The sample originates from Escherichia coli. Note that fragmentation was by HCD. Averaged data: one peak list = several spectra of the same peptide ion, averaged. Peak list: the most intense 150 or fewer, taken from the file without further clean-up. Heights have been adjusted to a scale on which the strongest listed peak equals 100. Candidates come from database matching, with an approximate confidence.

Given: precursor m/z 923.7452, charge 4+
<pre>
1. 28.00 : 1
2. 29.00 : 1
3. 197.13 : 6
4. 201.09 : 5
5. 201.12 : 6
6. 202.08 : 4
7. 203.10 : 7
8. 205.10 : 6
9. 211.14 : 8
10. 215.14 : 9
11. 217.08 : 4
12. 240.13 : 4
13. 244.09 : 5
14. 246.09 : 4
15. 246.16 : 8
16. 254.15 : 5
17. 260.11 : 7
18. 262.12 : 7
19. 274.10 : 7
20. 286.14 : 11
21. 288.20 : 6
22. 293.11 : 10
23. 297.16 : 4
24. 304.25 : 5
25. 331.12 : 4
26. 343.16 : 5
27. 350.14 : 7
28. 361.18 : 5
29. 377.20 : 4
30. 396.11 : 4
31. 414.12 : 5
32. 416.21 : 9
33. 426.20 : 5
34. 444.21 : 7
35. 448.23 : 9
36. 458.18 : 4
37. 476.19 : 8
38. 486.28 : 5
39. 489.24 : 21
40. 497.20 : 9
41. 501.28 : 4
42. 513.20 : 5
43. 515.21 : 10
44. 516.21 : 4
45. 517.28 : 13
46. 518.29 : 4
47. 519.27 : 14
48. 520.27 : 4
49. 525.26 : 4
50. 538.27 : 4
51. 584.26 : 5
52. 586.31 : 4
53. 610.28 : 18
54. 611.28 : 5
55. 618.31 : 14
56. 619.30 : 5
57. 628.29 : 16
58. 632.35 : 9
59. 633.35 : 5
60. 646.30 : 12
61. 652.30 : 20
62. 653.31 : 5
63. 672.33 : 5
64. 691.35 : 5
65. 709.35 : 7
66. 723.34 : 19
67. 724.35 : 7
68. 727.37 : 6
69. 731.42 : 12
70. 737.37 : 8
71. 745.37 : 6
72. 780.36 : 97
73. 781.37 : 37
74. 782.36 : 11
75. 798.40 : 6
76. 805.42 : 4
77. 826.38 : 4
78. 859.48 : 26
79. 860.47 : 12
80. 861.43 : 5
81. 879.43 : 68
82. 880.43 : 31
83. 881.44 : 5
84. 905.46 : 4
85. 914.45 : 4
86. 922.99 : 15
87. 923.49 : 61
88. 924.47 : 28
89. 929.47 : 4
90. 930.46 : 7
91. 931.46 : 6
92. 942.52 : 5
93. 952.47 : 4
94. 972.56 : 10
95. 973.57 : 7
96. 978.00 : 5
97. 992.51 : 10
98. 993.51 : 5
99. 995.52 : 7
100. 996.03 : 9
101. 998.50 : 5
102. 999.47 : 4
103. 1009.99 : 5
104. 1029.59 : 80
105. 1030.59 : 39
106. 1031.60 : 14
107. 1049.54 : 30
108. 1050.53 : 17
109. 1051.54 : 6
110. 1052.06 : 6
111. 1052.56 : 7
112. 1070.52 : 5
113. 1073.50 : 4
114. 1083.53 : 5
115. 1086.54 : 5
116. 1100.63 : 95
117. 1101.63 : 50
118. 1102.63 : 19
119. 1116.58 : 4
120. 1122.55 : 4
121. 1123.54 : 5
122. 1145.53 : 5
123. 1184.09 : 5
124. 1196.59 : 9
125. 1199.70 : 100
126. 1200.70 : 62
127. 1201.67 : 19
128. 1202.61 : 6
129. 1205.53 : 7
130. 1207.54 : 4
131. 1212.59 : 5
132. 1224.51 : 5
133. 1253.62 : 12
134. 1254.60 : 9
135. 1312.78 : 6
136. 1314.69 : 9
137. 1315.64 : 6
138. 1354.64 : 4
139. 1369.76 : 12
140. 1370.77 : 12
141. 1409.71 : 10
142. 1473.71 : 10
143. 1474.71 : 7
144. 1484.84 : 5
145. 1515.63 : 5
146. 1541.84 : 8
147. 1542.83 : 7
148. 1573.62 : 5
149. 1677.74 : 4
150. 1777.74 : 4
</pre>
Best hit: GWRIGAEN(+0.98)SGHVILLDKTTTGDGIVAGLQVLAAMAR [0.90]
Mods: deamidation on N8
Chemical formula: C161H267N47O50S
Theoretical neutral mass: 3690.9516 Da
Backbone bonds with an ion: 14 of 35
Organism: Escherichia coli
Peaks accounted for:
246.16 y2
377.20 y3
448.23 y4
519.27 y5
632.35 y6
731.42 y7
859.48 y8
972.56 y9
1029.59 y10
1100.63 y11
1199.70 y12
1312.78 y13
1484.84 y15
1541.84 y16
274.10 int. TGD
286.14 int. DGI
331.12 int. TGDG
343.16 int. GDGI
520.27 y5 13C
633.35 y6 13C
973.57 y9 13C
1030.59 y10 13C
1031.60 y10 13C2
1101.63 y11 13C
1102.63 y11 13C2
1200.70 y12 13C
1542.83 y16 13C